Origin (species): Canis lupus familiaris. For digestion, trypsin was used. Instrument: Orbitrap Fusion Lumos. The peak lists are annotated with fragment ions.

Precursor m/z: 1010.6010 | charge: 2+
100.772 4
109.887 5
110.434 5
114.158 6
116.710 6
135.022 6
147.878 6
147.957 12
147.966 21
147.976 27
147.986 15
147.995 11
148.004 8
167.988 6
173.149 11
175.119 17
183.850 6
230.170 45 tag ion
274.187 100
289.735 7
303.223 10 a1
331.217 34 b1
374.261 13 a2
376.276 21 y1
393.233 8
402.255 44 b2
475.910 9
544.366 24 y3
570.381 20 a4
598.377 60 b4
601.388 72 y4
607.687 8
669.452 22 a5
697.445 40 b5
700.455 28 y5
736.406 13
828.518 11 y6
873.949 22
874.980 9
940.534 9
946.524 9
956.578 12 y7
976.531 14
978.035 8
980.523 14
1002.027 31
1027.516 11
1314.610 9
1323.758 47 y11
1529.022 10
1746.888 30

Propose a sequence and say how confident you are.
[TMT6plex]-TAPVVPAAQQQVGPAK[TMT6plex] (confidence 99%)